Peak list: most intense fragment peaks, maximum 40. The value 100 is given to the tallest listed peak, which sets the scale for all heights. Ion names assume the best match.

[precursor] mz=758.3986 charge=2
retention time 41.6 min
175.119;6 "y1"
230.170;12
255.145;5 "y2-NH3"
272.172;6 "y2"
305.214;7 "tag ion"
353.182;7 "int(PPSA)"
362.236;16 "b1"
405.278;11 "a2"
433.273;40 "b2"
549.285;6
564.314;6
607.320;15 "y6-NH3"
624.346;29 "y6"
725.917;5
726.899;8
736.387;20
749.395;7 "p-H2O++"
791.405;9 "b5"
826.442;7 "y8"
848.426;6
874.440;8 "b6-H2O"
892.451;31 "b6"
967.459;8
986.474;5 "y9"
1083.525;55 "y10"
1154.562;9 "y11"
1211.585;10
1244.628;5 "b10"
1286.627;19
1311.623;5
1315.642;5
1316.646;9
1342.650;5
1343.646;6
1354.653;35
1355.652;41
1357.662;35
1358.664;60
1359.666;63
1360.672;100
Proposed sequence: (+304.21)-GAPC(+57.02)TTPPSAPR
Assignment confidence: 99%
Formula: C58[13C]7H107N17[15N]2O20S; Calculated mass: 1514.7836 Da; Intensity explained: 37%; Bonds covered: 8 of 11; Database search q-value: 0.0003; Protein: Ephrin type-B receptor 4 (EPHB4, P54760); Organism: Homo sapiens; Order taken from the database: P7-A10

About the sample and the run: The sample was obtained from Homo sapiens. Sample conditions: strain: GSC456; material: glioblastoma stem cells; health: glioblastoma; fraction: 04. The peptides result from digestion with trypsin. MS instrument: Orbitrap Fusion Lumos | fragmentation: HCD.